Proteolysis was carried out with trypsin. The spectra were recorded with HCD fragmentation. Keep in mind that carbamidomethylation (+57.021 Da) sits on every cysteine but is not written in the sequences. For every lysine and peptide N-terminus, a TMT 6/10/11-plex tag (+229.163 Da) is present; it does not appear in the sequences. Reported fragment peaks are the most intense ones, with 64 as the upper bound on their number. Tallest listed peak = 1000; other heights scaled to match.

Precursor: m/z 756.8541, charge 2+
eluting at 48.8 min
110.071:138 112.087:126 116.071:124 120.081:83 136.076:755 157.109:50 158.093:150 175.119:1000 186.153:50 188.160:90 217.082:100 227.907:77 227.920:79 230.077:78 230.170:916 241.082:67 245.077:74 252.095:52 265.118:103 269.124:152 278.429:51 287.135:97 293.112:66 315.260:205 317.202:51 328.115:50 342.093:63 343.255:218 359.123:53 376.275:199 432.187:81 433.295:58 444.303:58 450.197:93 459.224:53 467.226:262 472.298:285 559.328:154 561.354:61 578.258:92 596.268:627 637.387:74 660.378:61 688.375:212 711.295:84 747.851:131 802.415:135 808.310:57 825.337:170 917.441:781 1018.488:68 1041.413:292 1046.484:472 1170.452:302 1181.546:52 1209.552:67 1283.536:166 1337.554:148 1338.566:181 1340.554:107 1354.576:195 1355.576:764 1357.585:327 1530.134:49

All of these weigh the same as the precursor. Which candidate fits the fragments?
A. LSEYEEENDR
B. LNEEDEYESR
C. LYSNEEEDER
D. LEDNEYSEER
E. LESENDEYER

Answer: E

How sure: 0.99
Matched peaks: 175.119 -> y(1); 467.226 -> y(3); 596.268 -> y(4); 711.295 -> y(5); 825.337 -> y(6); 1041.413 -> y(8); 1170.452 -> y(9); 343.255 -> b(1); 472.298 -> b(2); 559.328 -> b(3); 688.375 -> b(4); 802.415 -> b(5); 917.441 -> b(6); 1046.484 -> b(7); 1209.552 -> b(8); 157.109 -> y(1)-H2O; 158.093 -> y(1)-NH3; 287.135 -> y(2)-NH3; 450.197 -> y(3)-NH3; 578.258 -> y(4)-H2O; 808.310 -> y(6)-NH3; 315.260 -> a(1); 444.303 -> a(2); 660.378 -> a(4); 1018.488 -> a(7); 1181.546 -> a(8); 747.851 -> p-H2O²⁺; 217.082 -> int ES; 230.077 -> int ND; 245.077 -> int DE; 265.118 -> int EY-CO; 293.112 -> int EY; 112.087 -> imm(R-NH3); 136.076 -> imm(Y); 230.170 -> whole tag